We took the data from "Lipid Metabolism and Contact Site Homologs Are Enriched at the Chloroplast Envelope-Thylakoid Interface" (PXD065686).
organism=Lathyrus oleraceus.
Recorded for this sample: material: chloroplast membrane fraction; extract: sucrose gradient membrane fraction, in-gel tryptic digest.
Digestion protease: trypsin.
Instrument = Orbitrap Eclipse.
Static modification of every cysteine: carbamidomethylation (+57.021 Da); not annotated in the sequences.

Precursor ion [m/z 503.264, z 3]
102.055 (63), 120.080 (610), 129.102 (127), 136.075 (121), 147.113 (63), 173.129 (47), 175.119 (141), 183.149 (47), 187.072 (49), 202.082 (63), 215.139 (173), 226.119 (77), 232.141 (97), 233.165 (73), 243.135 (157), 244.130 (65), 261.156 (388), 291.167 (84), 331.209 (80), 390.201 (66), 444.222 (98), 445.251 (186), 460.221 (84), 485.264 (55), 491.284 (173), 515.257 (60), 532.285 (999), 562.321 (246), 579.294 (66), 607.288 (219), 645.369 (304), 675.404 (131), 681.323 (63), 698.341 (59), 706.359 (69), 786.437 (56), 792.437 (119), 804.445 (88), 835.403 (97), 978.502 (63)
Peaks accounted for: 175.119 = y1 +R, 232.141 = y2 +G, 331.209 = y3 +V, 445.251 = y4 +N, 532.285 = y5 +S, 645.369 = y6 +L, 792.437 = y7 +F, 978.502 = y9 +GE, 243.135 = b2 +IE, 515.257 = y5-NH3, 698.341 = b7-H2O, 215.139 = a2, 187.072 = internal GE, 202.082 = internal SN, 390.201 = internal EFL, 102.055 = immonium E, 120.080 = immonium F
Rank 1: IESTVGEFLSNVGR - 99%
Modifications: none; Formula: C65H106N18O23; Monoisotopic mass: 1506.7678 Da; Intensity explained: 56%; Bond coverage: 9 of 13; From protein: Uncharacterized protein (KIW84_076661, A0A9D4VX45); Protein positions: 99-112; Taxon: Pisum sativum; Precursor neutral mass: 1506.770 Da; Order not shown by the fragments: I1-E2, S3-V5, G6-E7